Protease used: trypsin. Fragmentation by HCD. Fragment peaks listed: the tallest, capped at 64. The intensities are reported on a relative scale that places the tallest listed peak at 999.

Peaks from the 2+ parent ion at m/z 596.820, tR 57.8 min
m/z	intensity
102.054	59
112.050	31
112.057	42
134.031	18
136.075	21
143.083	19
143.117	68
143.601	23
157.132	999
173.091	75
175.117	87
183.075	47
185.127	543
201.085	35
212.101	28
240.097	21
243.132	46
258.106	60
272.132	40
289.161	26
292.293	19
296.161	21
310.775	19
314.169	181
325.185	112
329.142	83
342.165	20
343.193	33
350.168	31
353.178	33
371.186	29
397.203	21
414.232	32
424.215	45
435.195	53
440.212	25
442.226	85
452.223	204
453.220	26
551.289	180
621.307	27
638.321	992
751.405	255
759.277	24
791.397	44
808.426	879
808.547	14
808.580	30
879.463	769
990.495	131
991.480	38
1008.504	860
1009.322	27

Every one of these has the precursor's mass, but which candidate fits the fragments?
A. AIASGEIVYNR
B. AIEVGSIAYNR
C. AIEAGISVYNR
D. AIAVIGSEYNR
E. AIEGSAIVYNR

(C)

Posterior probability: 99%
Ion assignments: 102.054 imm(E) | 136.075 imm(Y) | 157.132 a2 | 173.091 int. EA-CO | 175.117 y1 | 183.075 int. EA-H2O | 185.127 b2 | 201.085 int. EA | 240.097 int. EAG-H2O | 243.132 int. IE | 258.106 int. EAG | 272.132 y2-NH3 | 289.161 y2 | 296.161 b3-H2O | 314.169 b3 | 350.168 int. SVY | 414.232 a5 | 424.215 b5-H2O | 435.195 y3-NH3 | 442.226 b5 | 452.223 y3 | 551.289 y4 | 638.321 y5 | 751.405 y6 | 791.397 y7-NH3 | 808.426 y7 | 879.463 y8 | 990.495 y9-H2O | 991.480 y9-NH3 | 1008.504 y9